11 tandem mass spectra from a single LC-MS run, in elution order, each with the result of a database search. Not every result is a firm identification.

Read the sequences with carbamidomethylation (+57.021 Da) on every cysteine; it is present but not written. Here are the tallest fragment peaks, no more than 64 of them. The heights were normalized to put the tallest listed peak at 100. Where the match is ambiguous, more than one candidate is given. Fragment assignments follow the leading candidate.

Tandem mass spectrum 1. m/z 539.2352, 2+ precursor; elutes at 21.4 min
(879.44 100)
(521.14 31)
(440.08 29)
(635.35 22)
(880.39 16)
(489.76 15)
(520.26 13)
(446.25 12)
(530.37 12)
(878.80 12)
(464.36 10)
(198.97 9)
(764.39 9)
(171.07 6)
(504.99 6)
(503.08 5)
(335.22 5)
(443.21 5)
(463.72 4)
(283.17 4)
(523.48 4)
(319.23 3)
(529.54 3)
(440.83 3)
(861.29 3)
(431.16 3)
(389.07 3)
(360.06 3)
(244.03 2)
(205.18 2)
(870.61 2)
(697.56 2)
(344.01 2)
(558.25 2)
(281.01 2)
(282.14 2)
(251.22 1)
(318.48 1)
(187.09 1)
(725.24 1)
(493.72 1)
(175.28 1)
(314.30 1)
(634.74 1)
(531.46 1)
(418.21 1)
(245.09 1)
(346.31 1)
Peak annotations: 171.07 = a2; 335.22 = y2; 440.08 = y7 2+; 443.21 = b4; 446.25 = y3-NH3; 489.76 = y8 2+; 520.26 = y4; 530.37 = parent-H2O 2+; 635.35 = y5; 764.39 = y6; 861.29 = y7-H2O; 879.44 = y7; 880.39 = y7 M+1
Best candidate: VVN(+0.98)EN(+0.98)GQCR, probability 0.95

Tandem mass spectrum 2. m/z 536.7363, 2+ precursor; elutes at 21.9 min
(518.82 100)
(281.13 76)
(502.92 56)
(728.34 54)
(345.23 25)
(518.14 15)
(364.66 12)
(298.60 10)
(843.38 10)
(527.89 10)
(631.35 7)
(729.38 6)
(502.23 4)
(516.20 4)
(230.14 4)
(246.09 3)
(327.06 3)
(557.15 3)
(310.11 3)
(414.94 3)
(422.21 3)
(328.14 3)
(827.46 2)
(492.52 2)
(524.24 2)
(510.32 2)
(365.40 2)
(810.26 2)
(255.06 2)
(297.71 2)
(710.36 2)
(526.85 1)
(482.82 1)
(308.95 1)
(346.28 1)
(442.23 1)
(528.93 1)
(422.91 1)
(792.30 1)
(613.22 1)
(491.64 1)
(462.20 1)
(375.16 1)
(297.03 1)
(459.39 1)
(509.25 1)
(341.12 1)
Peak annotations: 230.14 = b2; 246.09 = y2; 327.06 = b3-H2O; 345.23 = y3 or b3; 364.66 = y7 2+; 422.21 = y8 2+; 516.20 = y5; 527.89 = parent-H2O 2+; 557.15 = b5; 631.35 = y6; 728.34 = y7; 729.38 = y7 M+1; 827.46 = b8; 843.38 = y8
Best candidate: NN(+0.98)DPN(+0.98)GNVAR, probability 0.55 / N(+0.98)NDPN(+0.98)GNVAR, probability 0.45

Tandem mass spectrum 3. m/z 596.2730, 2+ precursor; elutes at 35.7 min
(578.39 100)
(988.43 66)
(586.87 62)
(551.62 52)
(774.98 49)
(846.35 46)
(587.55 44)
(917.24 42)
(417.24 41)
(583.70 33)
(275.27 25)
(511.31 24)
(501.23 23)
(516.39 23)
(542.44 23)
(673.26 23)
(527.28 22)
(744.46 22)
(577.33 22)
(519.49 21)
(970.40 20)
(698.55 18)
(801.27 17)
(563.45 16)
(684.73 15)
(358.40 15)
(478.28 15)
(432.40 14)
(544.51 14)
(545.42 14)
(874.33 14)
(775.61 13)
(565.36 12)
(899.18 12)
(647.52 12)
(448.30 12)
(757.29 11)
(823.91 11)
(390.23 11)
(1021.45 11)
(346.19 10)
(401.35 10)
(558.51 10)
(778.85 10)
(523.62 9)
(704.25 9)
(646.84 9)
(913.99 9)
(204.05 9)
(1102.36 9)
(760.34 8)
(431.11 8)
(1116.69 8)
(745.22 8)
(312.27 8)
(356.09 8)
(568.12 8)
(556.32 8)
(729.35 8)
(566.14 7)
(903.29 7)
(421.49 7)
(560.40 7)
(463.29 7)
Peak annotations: 204.05 = y3; 275.27 = y4; 346.19 = y5; 417.24 = y6; 432.40 = b5; 501.23 = b6-H2O; 586.87 = parent-H2O 2+; 673.26 = y10; 704.25 = b9; 757.29 = b10-H2O; 760.34 = y11; 846.35 = b11; 917.24 = b12; 970.40 = b13-H2O; 988.43 = b13; 1102.36 = b15
Best candidate: GYGPGSGAGAAAAGGA, probability 0.99
Specificity: one end was not made by the enzyme

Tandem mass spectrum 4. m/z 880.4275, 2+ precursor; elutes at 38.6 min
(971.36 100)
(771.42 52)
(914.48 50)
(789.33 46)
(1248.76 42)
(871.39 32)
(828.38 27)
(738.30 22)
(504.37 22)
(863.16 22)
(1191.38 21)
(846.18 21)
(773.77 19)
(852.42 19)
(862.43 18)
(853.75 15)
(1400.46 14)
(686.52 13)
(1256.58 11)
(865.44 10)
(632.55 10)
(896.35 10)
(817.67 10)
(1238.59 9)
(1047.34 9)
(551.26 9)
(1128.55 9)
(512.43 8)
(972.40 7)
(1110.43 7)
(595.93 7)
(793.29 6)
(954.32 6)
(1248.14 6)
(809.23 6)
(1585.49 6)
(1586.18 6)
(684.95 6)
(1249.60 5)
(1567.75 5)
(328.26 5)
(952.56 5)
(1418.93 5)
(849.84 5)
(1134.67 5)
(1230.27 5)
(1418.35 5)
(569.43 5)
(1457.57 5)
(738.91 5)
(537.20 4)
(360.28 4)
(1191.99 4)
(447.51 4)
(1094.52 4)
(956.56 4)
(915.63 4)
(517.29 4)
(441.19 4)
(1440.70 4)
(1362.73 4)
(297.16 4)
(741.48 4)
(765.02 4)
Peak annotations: 360.28 = y3; 512.43 = b7; 551.26 = b8-H2O; 569.43 = b8; 738.30 = y16 2+; 771.42 = b10-H2O; 773.77 = y17 2+; 789.33 = b10; 828.38 = b11-H2O; 846.18 = b11; 871.39 = parent-H2O 2+; 896.35 = y9-H2O; 914.48 = y9; 915.63 = y9 M+1; 954.32 = y10-NH3; 971.36 = y10; 1191.38 = y12; 1248.76 = y13; 1249.60 = y13 M+1; 1400.46 = b17; 1440.70 = b18-NH3; 1567.75 = b19-H2O; 1585.49 = b19
Best candidate: AAAAGGLGGYGSGQQGPGQR, probability 0.99
Specificity: one end was not made by the enzyme

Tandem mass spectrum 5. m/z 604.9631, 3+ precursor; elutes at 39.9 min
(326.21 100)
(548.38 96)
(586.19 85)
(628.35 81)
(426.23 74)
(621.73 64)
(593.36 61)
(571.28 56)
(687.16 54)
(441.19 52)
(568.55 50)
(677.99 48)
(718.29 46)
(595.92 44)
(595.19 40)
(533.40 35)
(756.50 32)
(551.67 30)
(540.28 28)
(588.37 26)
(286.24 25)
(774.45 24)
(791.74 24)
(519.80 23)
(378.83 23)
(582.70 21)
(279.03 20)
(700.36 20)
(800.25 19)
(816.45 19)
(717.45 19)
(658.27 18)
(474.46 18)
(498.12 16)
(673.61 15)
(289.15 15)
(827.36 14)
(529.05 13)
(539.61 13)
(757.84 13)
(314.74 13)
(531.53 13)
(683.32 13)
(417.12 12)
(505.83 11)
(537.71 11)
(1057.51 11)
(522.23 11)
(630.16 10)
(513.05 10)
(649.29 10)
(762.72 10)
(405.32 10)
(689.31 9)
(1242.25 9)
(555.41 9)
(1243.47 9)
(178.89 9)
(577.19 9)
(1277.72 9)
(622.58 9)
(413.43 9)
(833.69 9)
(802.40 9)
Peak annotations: 286.24 = y6 2+; 289.15 = y3; 314.74 = y7 2+; 378.83 = y8 2+; 417.12 = y4; 441.19 = b6; 498.12 = b7; 519.80 = y11 2+; 548.38 = y12 2+; 555.41 = b8; 571.28 = y6; 593.36 = b14 2+; 621.73 = b15 2+; 628.35 = y7; 630.16 = y13 2+; 658.27 = y14 2+; 687.16 = y15 2+; 700.36 = b9-H2O; 718.29 = b9; 756.50 = y8; 800.25 = y18 2+; 1057.51 = b13
Best candidate: AAAGGLGGYGPGQQGPGQGGR, probability 0.99
Specificity: one end was not made by the enzyme

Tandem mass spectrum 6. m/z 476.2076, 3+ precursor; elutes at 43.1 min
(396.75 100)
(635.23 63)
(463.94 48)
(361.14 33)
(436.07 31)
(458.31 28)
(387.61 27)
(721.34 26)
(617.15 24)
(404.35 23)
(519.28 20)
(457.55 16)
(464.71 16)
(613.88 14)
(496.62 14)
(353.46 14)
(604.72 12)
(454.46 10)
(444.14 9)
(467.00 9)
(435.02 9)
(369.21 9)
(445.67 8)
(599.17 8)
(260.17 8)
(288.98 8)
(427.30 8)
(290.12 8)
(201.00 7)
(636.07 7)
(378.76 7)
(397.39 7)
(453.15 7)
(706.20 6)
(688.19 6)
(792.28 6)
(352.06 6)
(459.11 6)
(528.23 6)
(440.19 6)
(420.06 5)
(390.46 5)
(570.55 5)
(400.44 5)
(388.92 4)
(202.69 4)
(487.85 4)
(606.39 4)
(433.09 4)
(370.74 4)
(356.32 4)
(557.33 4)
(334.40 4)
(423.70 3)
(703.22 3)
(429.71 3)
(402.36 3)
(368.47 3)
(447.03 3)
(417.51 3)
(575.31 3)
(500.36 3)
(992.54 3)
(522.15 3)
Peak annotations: 201.00 = b2; 361.14 = y7 2+; 396.75 = y8 2+; 404.35 = y4; 435.02 = b4; 445.67 = b9-H2O 2+; 496.62 = y10 2+; 519.28 = y5; 522.15 = b5; 570.55 = y11 2+; 604.72 = y12-H2O 2+; 606.39 = y6; 613.88 = y12 2+; 635.23 = b6; 636.07 = b6 M+1; 721.34 = y7; 792.28 = y8; 992.54 = y10
Best candidate: AESFSIAN(+0.98)SDGN(+0.98)GR, probability 0.98

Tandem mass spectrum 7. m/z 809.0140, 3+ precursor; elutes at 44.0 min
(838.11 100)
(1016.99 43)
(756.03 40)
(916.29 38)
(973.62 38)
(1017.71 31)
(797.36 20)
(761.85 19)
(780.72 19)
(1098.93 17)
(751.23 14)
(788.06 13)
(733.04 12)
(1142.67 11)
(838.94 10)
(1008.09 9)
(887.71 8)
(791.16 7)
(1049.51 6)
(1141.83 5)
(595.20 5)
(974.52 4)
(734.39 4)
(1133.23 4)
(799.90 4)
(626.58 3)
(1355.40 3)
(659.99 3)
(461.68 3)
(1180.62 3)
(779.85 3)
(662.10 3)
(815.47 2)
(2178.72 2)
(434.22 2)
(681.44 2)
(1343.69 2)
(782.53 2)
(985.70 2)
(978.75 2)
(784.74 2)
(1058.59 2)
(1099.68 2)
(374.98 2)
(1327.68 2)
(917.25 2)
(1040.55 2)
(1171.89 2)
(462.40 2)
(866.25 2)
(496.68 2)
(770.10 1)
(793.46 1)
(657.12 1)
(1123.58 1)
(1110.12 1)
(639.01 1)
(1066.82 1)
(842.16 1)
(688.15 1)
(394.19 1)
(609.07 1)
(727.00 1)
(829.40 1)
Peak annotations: 595.20 = b6; 733.04 = y20 3+; 734.39 = b8-NH3; 751.23 = b8; 756.03 = y21-H2O 3+ or y21-NH3 3+; 761.85 = y21 3+; 780.72 = y14 2+; 838.11 = y15 2+; 887.71 = y16 2+ or b18 2+; 916.29 = y17 2+; 973.62 = y18 2+; 1008.09 = y19-H2O 2+; 1016.99 = y19 2+; 1049.51 = b21-H2O 2+; 1098.93 = y20 2+; 1133.23 = y21-H2O 2+; 1141.83 = y21 2+
Best candidate: AASYSDGVN(+0.98)GEM(+15.99)YAGAGRPDEYK, probability 0.40

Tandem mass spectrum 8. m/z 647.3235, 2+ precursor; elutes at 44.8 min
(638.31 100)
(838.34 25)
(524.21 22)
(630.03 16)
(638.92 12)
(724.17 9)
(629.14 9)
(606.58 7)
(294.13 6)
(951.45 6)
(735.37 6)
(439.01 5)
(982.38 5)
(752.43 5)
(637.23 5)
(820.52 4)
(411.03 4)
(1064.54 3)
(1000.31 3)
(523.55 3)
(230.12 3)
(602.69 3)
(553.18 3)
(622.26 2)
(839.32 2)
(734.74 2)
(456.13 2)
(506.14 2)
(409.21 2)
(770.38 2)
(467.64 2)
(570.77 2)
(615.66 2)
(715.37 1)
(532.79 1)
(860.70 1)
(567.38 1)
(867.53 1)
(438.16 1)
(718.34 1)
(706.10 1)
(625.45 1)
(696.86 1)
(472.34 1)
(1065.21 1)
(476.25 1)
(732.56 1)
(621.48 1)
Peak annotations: 230.12 = b2; 294.13 = y2; 456.13 = b4; 506.14 = y4-H2O; 524.21 = y4; 553.18 = b5-NH3; 637.23 = y5; 638.31 = parent-H2O 2+; 724.17 = y6; 752.43 = b7-H2O; 770.38 = b7; 838.34 = y7; 839.32 = y7 M+1; 951.45 = y8; 982.38 = b9-H2O; 1064.54 = y9
Best candidate: QTLINSIN(+0.98)DM(+15.99)K, probability 0.98

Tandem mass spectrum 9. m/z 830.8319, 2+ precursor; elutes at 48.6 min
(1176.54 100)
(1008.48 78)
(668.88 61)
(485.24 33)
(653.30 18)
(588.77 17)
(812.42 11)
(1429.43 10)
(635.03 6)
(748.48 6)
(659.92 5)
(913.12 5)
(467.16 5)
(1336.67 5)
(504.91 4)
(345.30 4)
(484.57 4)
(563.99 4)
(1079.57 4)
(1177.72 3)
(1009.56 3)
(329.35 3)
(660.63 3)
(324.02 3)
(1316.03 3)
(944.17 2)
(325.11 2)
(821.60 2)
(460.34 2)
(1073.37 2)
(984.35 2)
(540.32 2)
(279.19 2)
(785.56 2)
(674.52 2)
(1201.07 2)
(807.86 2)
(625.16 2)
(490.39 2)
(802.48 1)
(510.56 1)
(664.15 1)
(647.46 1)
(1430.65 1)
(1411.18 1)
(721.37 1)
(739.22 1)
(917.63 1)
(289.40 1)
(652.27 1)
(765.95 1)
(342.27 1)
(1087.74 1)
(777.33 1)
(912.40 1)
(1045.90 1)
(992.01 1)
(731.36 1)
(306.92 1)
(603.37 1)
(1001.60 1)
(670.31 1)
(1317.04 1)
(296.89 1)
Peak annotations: no ion series assigned
Best candidate: not identified

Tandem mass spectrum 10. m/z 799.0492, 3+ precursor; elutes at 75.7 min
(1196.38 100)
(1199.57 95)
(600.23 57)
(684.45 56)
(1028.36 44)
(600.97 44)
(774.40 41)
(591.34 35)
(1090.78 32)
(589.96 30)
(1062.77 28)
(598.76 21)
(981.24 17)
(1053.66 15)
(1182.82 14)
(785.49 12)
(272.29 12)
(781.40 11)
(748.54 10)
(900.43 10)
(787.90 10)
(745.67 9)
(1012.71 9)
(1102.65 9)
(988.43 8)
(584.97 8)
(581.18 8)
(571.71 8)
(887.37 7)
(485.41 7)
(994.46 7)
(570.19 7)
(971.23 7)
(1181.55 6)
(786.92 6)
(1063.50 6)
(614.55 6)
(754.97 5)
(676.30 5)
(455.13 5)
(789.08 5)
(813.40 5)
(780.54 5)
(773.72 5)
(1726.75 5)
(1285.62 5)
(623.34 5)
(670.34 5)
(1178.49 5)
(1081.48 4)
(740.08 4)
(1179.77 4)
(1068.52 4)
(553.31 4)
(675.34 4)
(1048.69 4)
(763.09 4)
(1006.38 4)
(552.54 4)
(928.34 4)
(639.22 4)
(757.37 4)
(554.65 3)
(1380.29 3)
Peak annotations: 272.29 = y2; 455.13 = b5; 485.41 = y4; 589.96 = b13-H2O 2+; 598.76 = b13 2+; 600.23 = y10 2+; 614.55 = y5; 670.34 = b8; 675.34 = y12-H2O 2+; 684.45 = y12 2+; 748.54 = y13 2+; 754.97 = b16 2+; 774.40 = y6; 785.49 = b9; 887.37 = y7; 900.43 = b10; 971.23 = y18 2+; 988.43 = y8; 1006.38 = y19 2+; 1012.71 = b20 2+; 1028.36 = b11; 1053.66 = b21-H2O 2+; 1062.77 = b21 2+; 1081.48 = y21-H2O 2+; 1090.78 = y21 2+; 1102.65 = y9; 1178.49 = b13-H2O; 1181.55 = y10-H2O; 1196.38 = b13; 1199.57 = y10
Best candidate: SKPAATGGN(+0.98)DQPAPNTICENVPR, probability 0.95

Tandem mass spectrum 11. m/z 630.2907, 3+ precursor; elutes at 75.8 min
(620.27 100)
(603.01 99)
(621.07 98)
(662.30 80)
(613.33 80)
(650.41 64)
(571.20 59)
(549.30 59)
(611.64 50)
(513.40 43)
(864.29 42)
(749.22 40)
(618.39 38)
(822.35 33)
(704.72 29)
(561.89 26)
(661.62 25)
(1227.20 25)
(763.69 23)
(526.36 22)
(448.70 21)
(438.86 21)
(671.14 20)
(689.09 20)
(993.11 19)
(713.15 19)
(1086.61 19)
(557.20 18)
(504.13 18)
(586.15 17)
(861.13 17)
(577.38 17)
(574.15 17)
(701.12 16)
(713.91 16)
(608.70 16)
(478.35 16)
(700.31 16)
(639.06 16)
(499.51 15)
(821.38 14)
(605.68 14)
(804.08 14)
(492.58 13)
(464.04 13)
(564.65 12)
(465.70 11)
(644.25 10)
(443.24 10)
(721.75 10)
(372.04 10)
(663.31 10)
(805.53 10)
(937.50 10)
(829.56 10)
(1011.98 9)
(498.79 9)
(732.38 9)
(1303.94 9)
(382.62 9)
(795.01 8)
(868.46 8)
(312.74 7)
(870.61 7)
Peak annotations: 464.04 = b4; 504.13 = b5-NH3 or y9-H2O 2+; 513.40 = y9 2+; 549.30 = y5; 571.20 = y10 2+; 620.27 = y11 2+; 644.25 = y6-H2O; 650.41 = b6; 662.30 = y6; 663.31 = y6 M+1; 671.14 = b12 2+; 713.15 = y13 2+; 732.38 = b7-NH3; 749.22 = b7; 805.53 = b15-H2O 2+; 864.29 = b8
Best candidate: YSNVGEVDFN(+0.98)TIGETSR, probability 0.90

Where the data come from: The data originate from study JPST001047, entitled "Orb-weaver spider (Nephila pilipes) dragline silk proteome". Organism: Nephila pilipes. The sample: material: dragline silk. The proteins underwent trypsin digestion. Instrument for these spectra: LTQ Orbitrap. Fragment m/z values are accurate only to about 0.5.